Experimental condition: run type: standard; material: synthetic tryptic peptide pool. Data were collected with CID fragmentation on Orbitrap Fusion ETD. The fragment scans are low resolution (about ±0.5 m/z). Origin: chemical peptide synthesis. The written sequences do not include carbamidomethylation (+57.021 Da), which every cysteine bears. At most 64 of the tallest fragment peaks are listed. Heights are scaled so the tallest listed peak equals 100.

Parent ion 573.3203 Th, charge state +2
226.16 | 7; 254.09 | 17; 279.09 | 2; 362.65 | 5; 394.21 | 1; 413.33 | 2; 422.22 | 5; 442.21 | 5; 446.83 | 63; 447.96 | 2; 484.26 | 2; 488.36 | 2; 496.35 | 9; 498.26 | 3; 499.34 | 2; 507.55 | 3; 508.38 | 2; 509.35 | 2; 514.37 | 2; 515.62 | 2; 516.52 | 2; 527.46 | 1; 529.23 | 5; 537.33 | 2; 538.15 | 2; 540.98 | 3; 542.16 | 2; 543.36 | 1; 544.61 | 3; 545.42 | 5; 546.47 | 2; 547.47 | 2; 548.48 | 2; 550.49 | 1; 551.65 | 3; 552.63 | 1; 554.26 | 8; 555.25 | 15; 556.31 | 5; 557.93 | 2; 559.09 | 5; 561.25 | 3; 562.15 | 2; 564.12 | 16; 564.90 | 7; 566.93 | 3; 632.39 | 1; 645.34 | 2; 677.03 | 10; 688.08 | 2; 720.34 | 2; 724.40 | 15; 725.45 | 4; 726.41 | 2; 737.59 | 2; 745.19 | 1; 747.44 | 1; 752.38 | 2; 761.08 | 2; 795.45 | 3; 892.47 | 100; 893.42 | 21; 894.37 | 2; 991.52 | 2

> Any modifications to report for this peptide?
No modification to report.

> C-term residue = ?
That is histidine (H).

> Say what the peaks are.
y7 724.40
y7++ 362.65
y8 795.45
y9 892.47
y9++ 446.83
y10 991.52
b3 254.09
b5 422.22
a3 226.16
y10++ or y5-H2O 496.35
prec-H2O++ 564.12
y7 13C 725.45
y9 13C 893.42

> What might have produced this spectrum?
GPVPAPLTSGLH
How sure: 0.99